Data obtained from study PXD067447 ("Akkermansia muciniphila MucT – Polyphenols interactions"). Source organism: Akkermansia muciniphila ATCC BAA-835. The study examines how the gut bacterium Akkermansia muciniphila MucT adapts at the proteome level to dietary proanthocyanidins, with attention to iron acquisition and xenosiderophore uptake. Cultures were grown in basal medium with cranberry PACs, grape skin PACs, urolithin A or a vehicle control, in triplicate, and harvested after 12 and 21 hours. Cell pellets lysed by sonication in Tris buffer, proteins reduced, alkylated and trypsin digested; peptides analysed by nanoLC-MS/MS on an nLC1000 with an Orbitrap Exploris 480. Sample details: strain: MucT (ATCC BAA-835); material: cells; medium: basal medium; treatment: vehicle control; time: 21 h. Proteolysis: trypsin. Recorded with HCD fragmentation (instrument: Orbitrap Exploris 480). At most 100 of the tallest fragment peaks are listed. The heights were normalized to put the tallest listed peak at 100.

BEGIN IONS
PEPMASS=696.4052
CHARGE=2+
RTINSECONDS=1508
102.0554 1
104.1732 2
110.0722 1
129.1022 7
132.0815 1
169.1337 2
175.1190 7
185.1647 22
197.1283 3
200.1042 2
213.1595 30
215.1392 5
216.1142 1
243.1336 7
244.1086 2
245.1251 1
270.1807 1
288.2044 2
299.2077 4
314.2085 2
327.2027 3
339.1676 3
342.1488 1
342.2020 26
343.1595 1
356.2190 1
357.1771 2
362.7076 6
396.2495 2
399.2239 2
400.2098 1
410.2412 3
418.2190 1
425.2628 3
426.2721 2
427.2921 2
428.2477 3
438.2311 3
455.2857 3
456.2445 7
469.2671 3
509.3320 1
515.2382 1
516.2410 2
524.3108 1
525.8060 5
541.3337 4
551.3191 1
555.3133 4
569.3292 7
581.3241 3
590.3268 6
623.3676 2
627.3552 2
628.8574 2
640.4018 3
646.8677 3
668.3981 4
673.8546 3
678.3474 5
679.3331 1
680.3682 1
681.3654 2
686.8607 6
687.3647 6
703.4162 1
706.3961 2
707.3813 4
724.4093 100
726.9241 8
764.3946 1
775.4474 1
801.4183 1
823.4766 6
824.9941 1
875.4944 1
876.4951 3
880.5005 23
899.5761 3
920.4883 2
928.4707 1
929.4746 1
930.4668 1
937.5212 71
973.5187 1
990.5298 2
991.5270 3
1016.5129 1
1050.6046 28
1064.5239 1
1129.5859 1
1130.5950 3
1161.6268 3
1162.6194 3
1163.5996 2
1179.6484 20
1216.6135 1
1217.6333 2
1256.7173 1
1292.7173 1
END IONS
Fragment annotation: 175.12 -> y1; 288.20 -> y2; 425.26 -> y3; 627.36 -> y5; 724.41 -> y6; 362.71 -> y6^2; 823.48 -> y7; 880.50 -> y8; 937.52 -> y9; 469.27 -> y9^2; 1050.60 -> y10; 525.81 -> y10^2; 1179.65 -> y11; 590.33 -> y11^2; 646.87 -> y12^2; 213.16 -> b2; 342.20 -> b3; 455.29 -> b4; 569.33 -> b6; 668.40 -> b7; 706.40 -> y6-18; 707.38 -> y6-17; 920.49 -> y9-17; 1161.63 -> y11-18; 1162.62 -> y11-17; 581.32 -> y11-18^2; 551.32 -> b6-18; 185.16 -> a2; 314.21 -> a3; 427.29 -> a4; 541.33 -> a6; 640.40 -> a7; 169.13 -> internal VP-28; 197.13 -> internal VP; 215.14 -> internal LE-28; 243.13 -> internal LE; 327.20 -> internal LGGV; 356.22 -> internal LEL; 357.18 -> internal ELGG; 399.22 -> internal VPTT; 102.06 -> immonium E; 110.07 -> immonium H
Hits:
* VLELGGVPTTHIR: 0.99
Modifications: none
Monoisotopic mass: 1390.7932 Da
Mass error: +1.9 ppm
Share of listed intensity explained: 76%
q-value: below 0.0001